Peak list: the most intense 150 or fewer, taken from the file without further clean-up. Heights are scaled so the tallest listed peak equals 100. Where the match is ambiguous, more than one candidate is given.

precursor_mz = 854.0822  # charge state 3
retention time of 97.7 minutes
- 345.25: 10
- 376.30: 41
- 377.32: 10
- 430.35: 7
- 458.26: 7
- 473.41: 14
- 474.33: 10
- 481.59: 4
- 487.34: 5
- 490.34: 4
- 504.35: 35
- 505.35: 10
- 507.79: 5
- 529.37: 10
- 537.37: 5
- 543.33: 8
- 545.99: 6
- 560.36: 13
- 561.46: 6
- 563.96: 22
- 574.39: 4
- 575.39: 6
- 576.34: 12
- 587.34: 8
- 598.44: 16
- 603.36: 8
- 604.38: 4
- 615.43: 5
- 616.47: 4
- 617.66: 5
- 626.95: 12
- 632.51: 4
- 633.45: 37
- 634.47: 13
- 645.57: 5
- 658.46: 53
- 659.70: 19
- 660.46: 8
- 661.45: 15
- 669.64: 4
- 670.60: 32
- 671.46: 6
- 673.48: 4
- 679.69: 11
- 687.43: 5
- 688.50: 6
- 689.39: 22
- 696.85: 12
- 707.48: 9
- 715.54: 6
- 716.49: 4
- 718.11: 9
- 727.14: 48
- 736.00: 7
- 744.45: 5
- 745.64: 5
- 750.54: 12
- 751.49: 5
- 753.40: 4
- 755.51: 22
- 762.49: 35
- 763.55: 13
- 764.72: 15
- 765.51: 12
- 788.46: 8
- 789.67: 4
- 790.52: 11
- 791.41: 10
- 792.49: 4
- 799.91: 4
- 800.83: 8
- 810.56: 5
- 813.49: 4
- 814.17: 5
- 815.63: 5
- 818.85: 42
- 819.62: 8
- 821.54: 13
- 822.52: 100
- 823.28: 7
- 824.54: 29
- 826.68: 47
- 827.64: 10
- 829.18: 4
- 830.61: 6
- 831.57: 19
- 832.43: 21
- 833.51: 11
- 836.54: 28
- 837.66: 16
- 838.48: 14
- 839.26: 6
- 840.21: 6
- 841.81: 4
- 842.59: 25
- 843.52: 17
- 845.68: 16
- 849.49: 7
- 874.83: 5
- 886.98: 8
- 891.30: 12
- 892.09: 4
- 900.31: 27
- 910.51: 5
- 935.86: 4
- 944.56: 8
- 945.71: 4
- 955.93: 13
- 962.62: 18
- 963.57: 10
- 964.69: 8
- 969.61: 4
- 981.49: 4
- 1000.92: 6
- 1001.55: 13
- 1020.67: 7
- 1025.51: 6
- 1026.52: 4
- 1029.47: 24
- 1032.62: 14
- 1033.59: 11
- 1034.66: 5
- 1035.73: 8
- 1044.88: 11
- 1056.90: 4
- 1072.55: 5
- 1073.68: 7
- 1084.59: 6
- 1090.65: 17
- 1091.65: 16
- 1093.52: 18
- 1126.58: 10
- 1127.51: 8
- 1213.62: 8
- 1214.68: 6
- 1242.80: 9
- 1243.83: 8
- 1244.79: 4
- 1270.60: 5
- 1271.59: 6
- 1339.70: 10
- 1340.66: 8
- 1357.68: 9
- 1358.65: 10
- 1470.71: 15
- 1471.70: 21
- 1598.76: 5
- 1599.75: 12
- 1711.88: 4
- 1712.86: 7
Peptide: (tmt)-EMLM(ox)C(cam)DTSGSIQLSEEQK(tmt)
Estimated probability: 85%
Other possibilities: (tmt)-EM(ox)LMC(cam)DTSGSIQLSEEQK(tmt) 15%
Matched intensity: 32% | Bonds covered: 16 of 17 | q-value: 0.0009 | From protein: Rac GTPase-activating protein 1 (RACGAP1, Q9H0H5) | Protein positions: 105-122 | Species: Homo sapiens | Precursor neutral mass: 2559.225 Da | Residues the ladder does not order: E1-M2
Ions assigned for the first candidate: 376.30 (y(1)), 504.35 (y(2)), 633.45 (y(3)), 762.49 (y(4)), 849.49 (y(5)), 962.62 (y(6)), 1090.65 (y(7)), 718.11 (y(11)++), 490.34 (b(2)), 603.36 (b(3)), 750.54 (b(4)), 910.51 (b(5)), 1025.51 (b(6)), 1126.58 (b(7)), 1213.62 (b(8)), 1270.60 (b(9)), 1357.68 (b(10)), 1470.71 (b(11)), 736.00 (b(11)++), 1598.76 (b(12)), 799.91 (b(12)++), 1711.88 (b(13)), 900.31 (b(14)++), 487.34 (y(2)-NH3), 615.43 (y(3)-H2O), 744.45 (y(4)-H2O), 832.43 (y(5)-NH3), 944.56 (y(6)-H2O), 626.95 (b(9)-H2O++), 670.60 (b(10)-H2O++), 727.14 (b(11)-H2O++), 575.39 (a(3)), 377.32 (y(1) iso1), 505.35 (y(2) iso1), 604.38 (b(3) iso1), 634.47 (y(3) iso1), 751.49 (b(4) iso1), 763.55 (y(4) iso1), 833.51 (y(5)-NH3 iso1), 945.71 (y(6)-H2O iso1), 963.57 (y(6) iso1), 1026.52 (b(6) iso1), 1127.51 (b(7) iso1), 1214.68 (b(8) iso1)

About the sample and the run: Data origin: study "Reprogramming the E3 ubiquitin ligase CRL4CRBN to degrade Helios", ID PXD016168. organism=Homo sapiens. Conditions of this sample: run type: fraction series; strain: Jurkat; material: cells; health: T-cell acute lymphoblastic leukemia cell line; time: 4 hours; tmt channels: vehicle (DMSO) x3, ALV1 1 µM, ALV2 1 µM; fraction: 17. enzyme=trypsin. Tandem mass spectra were obtained on Orbitrap Fusion Lumos by means of CID fragmentation. Fragment tolerance: 0.5 m/z.